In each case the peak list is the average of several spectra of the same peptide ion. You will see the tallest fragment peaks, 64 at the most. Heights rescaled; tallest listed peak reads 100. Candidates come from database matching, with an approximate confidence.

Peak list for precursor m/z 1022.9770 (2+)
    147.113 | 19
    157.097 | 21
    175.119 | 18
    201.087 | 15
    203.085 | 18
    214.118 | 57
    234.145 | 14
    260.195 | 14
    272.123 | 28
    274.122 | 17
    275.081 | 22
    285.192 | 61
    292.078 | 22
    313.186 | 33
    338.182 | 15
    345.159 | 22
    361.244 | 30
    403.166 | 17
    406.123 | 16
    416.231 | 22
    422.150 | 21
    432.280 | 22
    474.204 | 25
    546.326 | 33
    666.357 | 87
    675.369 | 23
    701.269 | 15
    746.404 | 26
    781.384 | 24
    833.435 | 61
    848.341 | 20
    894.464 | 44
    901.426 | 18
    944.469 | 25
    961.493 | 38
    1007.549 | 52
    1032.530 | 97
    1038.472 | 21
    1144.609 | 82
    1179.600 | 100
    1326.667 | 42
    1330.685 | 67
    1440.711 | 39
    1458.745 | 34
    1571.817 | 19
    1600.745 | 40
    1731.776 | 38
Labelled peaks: 147.113 y1 +K, 260.195 y2 +L, 361.244 y3 +T, 432.280 y4 +A, 546.326 y5 +N, 675.369 y6 +E, 746.404 y7 +A, 833.435 y8 +S, 961.493 y9 +Q, 1032.530 y10 +A, 1179.600 y11 +F, 1326.667 y12 +F, 157.097 b2 +GV, 214.118 b3 +G, 313.186 b4 +V, 944.469 y9-NH3, 701.269 b7-H2O, 848.341 b8-H2O, 285.192 a4, 201.087 int. AE, 292.078 int. MC[+57.0215]
Ranking:
1. GVGVMC[+57.0215]N[+0.9840]FFAQSAENATLK, 0.99
Theoretical neutral mass: 2043.9394 Da | Matched intensity: 49% | Bond coverage: 15 of 18 | Residues whose order the peaks leave open: G1-V2, M5-N7

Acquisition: The specimen is from Escherichia coli. Ions fragmented via HCD.